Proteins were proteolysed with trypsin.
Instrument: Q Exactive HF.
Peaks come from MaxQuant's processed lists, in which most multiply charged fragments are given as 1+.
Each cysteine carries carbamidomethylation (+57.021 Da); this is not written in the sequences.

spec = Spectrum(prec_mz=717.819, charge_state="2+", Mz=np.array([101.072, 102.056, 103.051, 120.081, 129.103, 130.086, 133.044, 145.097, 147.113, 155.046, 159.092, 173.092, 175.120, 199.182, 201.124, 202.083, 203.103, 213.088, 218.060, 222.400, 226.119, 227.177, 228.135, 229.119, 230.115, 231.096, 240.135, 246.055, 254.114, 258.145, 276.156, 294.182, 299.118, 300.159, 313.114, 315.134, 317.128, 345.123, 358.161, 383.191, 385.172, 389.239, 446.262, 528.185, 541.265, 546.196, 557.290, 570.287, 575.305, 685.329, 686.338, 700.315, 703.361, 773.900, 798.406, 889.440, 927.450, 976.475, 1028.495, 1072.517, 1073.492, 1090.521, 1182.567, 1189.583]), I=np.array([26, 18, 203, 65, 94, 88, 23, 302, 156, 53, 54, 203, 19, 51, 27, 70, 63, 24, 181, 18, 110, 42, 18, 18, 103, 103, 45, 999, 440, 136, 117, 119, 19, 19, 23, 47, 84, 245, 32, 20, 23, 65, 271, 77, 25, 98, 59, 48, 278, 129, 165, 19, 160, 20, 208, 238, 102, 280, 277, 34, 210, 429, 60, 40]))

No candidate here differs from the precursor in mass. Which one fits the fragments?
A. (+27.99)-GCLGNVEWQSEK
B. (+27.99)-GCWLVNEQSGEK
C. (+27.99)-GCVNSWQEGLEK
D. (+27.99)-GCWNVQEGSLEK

Answer: C

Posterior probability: 0.90
Peak annotations: y1 at 147.113, y2 at 276.156, y3 at 389.239, y4 at 446.262, y5 at 575.305, y6 at 703.361, y7 at 889.440, y8 at 976.475, y9 at 1090.521, y10 at 1189.583, b2 at 246.055, b3 at 345.123, b5 at 546.196, y1-H2O at 129.103, y1-NH3 at 130.086, y2-H2O at 258.145, y5-H2O at 557.290, y6-NH3 at 686.338, y9-H2O at 1072.517, y9-NH3 at 1073.492, b5-H2O at 528.185, a2 at 218.060, a3 at 317.128, int. NS at 202.083, int. EGL at 300.159, imm(Q) at 101.072, imm(E) at 102.056, imm(C(cam)) at 133.044, imm(W) at 159.092